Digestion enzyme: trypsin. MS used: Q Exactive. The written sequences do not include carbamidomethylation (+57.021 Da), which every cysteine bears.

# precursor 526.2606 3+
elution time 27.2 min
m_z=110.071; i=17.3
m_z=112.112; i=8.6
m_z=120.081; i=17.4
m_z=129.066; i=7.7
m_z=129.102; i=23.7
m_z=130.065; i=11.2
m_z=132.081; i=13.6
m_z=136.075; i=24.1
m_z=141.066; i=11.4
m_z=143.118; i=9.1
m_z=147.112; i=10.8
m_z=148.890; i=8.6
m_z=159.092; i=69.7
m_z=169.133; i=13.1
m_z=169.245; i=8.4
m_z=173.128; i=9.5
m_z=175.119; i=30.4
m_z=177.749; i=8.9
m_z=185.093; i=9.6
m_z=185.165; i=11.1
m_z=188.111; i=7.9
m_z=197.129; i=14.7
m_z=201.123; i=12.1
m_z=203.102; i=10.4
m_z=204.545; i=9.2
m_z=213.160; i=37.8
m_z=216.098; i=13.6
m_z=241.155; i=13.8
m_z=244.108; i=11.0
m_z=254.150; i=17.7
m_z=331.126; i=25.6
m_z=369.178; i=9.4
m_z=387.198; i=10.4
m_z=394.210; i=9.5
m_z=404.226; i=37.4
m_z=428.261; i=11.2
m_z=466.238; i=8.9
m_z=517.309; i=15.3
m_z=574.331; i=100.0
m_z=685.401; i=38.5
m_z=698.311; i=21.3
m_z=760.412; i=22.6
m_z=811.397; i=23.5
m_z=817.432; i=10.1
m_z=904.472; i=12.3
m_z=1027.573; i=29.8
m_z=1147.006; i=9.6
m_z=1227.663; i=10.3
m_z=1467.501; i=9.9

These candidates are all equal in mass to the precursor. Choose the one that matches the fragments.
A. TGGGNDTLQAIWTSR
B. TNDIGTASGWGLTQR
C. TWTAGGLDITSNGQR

Answer B: TNDIGTASGWGLTQR.

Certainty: confident, 99%
Explained peaks:
- 159.092: imm. W
- 175.119: y1
- 216.098: b2
- 331.126: b3
- 387.198: y3-NH3
- 404.226: y3
- 517.309: y4
- 574.331: y5
- 760.412: y6
- 817.432: y7
- 904.472: y8